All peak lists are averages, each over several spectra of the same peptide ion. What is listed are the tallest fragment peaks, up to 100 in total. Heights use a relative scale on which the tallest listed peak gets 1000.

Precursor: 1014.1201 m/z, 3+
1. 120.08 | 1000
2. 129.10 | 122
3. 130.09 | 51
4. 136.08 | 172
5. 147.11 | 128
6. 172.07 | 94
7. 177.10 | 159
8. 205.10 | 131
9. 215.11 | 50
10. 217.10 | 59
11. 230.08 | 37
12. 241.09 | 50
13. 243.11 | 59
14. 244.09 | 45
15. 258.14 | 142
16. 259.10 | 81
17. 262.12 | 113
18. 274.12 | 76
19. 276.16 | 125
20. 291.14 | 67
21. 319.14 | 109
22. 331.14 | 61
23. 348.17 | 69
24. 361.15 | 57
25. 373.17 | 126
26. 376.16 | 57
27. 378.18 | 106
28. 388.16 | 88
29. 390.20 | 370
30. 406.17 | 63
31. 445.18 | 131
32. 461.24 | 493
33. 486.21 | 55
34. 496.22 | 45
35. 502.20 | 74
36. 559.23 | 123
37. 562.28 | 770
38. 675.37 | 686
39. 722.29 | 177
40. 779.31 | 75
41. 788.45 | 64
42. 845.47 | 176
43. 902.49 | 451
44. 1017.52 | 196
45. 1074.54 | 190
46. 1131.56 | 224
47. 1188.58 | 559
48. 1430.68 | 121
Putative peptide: SGGGFGGGYGSGFGGFGGFGGGAGGGDGGILTANEK (0.90)
Modifications: none
Theoretical neutral mass: 3039.3383 Da
Intensity explained: 93%
Cleavages seen: 16 of 35
Taxon: Homo sapiens
Fragment annotation:
ion	m/z
immonium F	120.08
y1-18	129.10
y1-17	130.09
immonium Y	136.08
y1	147.11
GGG internal	172.07
GF-28 internal	177.10
GF internal	205.10
GGD internal	230.08
b4-18	241.09
GGGA internal	243.11
NE internal	244.09
y2-18	258.14
b4	259.10
GGF internal	262.12
y2	276.16
GGGF internal	319.14
y3-17	373.17
a5	378.18
b5-18	388.16
y3	390.20
b5	406.17
b6-18	445.18
y4	461.24
b7-18	502.20
b8-18	559.23
y5	562.28
y6	675.37
b9-18	722.29
b10-18	779.31
y7	788.45
y8	845.47
y9	902.49
y10	1017.52
y11	1074.54
y12	1131.56
y13	1188.58
y17	1430.68

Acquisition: Sample: Homo sapiens. The peptide ions were fragmented by HCD.